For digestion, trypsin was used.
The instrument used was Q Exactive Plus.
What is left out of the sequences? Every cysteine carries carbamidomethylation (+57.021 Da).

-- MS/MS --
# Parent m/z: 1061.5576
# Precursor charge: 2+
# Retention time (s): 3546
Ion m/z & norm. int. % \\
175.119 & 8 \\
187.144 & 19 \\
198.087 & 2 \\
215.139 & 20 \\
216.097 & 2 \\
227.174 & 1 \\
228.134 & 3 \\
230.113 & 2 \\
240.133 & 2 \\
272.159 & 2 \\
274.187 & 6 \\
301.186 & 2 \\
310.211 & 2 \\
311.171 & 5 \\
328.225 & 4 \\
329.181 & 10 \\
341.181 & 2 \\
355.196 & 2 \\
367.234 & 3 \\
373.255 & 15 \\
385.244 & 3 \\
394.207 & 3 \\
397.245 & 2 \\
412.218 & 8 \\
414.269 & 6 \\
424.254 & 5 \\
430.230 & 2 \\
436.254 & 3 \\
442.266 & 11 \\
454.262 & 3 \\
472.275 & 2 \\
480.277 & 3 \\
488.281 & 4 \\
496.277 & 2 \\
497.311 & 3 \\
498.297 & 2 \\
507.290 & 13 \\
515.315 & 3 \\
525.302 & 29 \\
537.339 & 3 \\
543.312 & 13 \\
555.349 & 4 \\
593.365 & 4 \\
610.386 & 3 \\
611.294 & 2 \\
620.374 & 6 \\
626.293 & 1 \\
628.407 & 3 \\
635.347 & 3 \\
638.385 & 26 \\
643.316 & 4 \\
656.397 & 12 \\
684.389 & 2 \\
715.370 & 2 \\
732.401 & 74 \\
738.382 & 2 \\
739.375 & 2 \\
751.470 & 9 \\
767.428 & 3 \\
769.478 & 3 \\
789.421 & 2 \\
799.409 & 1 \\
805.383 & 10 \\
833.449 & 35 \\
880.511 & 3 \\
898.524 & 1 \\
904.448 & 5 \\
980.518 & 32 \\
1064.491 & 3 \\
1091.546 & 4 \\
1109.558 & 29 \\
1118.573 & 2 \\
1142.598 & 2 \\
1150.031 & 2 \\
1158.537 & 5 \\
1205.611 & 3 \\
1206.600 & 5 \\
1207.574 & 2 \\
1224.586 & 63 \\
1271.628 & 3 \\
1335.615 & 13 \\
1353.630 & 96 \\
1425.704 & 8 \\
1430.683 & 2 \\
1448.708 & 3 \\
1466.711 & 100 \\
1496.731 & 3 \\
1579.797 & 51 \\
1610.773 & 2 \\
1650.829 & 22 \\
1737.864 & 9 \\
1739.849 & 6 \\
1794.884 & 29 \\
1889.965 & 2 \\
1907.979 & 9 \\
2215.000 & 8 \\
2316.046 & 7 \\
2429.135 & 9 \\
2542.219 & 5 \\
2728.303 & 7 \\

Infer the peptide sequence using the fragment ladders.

The precursor at m/z 1061.5576 with charge 2+ has a neutral mass of 2121.101 Da.

y series, C-terminal end first, starting from the mass of water plus a proton (19.018):
y1 175.119: +156.101 = R
y2 274.187: +99.068 = V
y3 373.255: +99.068 = V
y4 488.281: +115.026 = D
y5 635.347: +147.066 = F
y6 732.401: +97.054 = P
y7 833.449: +101.048 = T
y8 980.518: +147.069 = F
y9 1109.558: +129.040 = E
y10 1224.586: +115.028 = D
y11 1353.630: +129.044 = E
y12 1466.711: +113.081 = L/I
y13 1579.797: +113.086 = L/I
y14 1650.829: +71.032 = A
y15 1737.864: +87.035 = S
y16 1794.884: +57.020 = G
y17 1907.979: +113.095 = L/I
From the last y ion to the intact peptide (MH+): 214.13 = a gap (could be L/I + T, in either order)

b ladder, starting at 1.007 for a proton, read from the N-terminus:
b2 215.139: +214.132 = a gap (could be L/I + T, in either order)
b3 328.225: +113.086 = L/I
b4 385.244: +57.019 = G
b5 472.275: +87.031 = S
b6 543.312: +71.037 = A
b7 656.397: +113.085 = L/I
b8 769.478: +113.081 = L/I
b9 898.524: +129.046 = E
b11 1142.598: +244.074 = a gap (could be D + E, or M(+15.99) + P, in either order)

These singly charged ions give only part of the sequence: (214.132 Da)LGSALLEDEFTPFDVVR. Each L may be isoleucine.

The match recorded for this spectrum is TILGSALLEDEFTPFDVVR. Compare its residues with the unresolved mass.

TI accounts for the 214.132 gap (calc. 214.132).
Whole peptide: calculated 2121.099 Da, measured 2121.101.

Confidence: 0.99
Peaks accounted for: 175.119 y1; 274.187 y2; 373.255 y3; 488.281 y4; 635.347 y5; 732.401 y6; 833.449 y7; 980.518 y8; 1109.558 y9; 1224.586 y10; 1353.630 y11; 1466.711 y12; 1579.797 y13; 1650.829 y14; 1737.864 y15; 1794.884 y16; 1907.979 y17; 215.139 b2; 328.225 b3; 385.244 b4; 472.275 b5; 543.312 b6; 656.397 b7; 769.478 b8; 898.524 b9; 1142.598 b11; 715.370 y6-NH3; 1091.546 y9-H2O; 1335.615 y11-H2O; 1448.708 y12-H2O; 1889.965 y17-H2O; 310.211 b3-H2O; 367.234 b4-H2O; 454.262 b5-H2O; 525.302 b6-H2O; 638.385 b7-H2O; 751.470 b8-H2O; 880.511 b9-H2O; 187.144 a2; 515.315 a6; 198.087 internal GSA-H2O; 216.097 internal GSA; 227.174 internal IL; 272.159 internal SAL; 329.181 internal LGSA